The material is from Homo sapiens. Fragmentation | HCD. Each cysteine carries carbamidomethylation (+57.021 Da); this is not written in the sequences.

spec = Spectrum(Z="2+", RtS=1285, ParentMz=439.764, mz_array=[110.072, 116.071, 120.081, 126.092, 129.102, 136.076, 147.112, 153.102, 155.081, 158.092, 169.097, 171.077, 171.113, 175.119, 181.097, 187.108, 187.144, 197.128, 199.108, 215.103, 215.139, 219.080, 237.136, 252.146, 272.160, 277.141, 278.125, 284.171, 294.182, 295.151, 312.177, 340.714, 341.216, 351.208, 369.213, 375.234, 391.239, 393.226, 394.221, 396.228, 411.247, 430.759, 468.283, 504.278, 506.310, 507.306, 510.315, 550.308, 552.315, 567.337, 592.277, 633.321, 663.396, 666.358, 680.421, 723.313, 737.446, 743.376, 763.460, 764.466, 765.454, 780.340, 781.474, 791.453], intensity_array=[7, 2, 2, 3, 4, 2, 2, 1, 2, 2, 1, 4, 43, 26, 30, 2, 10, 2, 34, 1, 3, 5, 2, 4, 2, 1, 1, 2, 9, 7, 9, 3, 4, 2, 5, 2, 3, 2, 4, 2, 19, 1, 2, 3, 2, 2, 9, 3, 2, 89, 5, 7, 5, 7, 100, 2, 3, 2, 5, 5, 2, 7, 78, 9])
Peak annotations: 110.07 (immonium H), 158.09 (y1-NH3), 171.11 (a2), 175.12 (y1), 181.10 (b2-H2O), 187.14 (internal TL-CO), 197.13 (internal TL-H2O), 199.11 (b2), 215.14 (internal TL), 237.14 (internal VH), 272.16 (internal TLG), 284.17 (y5^2), 294.18 (b3-H2O), 295.15 (y2-NH3), 312.18 (y2), 340.71 (y6^2), 341.22 (a4), 369.21 (b4), 391.24 (y7^2), 393.23 (internal GVVH), 394.22 (y3-NH3), 411.25 (y3), 430.76 (p-H2O^2), 468.28 (b5), 510.32 (y4), 550.31 (y5-NH3), 567.34 (y5), 663.40 (y6-NH3), 680.42 (y6), 763.46 (y7-H2O), 781.47 (y7)
Match: PTLGVVHR, 99%
Formula: C39H67N13O10
Theoretical neutral mass: 877.5134 Da
Explained intensity: 84%
Taxon: Homo sapiens
Observed mass: 877.513 Da
Order taken from the database: none